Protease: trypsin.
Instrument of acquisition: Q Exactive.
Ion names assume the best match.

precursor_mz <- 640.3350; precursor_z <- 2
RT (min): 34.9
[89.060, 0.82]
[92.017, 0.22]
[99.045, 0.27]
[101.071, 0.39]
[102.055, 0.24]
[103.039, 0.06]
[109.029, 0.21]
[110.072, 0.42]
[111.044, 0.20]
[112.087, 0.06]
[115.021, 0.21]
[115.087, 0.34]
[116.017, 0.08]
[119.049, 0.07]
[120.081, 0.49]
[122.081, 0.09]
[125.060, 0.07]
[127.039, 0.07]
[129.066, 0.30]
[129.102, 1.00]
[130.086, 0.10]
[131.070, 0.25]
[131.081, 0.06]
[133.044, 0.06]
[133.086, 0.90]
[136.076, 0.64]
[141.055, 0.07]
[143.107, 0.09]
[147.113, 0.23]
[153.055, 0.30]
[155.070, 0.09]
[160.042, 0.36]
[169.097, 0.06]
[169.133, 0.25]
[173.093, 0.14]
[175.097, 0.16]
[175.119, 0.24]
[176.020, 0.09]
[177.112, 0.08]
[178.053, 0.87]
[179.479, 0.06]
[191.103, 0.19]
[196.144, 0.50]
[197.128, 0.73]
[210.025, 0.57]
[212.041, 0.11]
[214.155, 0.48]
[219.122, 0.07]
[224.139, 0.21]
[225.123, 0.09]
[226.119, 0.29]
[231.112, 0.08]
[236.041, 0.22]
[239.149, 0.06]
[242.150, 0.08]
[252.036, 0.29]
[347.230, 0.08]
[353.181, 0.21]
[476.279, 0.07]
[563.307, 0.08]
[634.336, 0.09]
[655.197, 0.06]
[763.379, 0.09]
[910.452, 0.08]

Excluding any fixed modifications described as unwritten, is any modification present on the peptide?
No reportable modification.

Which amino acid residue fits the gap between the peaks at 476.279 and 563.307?
The spacing of 87.028 matches serine (S), whose residue mass is 87.032.

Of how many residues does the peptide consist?
11 residues.

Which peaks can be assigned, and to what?
101.071 a1, 102.055 imm E, 120.081 imm F, 129.102 y1-H2O, 130.086 y1-NH3, 147.113 y1, 214.155 a2, 224.139 b2-H2O, 225.123 b2-NH3, 242.150 b2, 347.230 y3, 353.181 b3-NH3, 476.279 y4, 563.307 y5, 634.336 y6, 763.379 y7, 910.452 y8

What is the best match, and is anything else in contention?
QIQFEASESLK (probable)

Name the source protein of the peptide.
Nucleolar protein 6 (nol6, Q6NRY2), residues 436 to 446 (not unique: other genes encoding it, 1).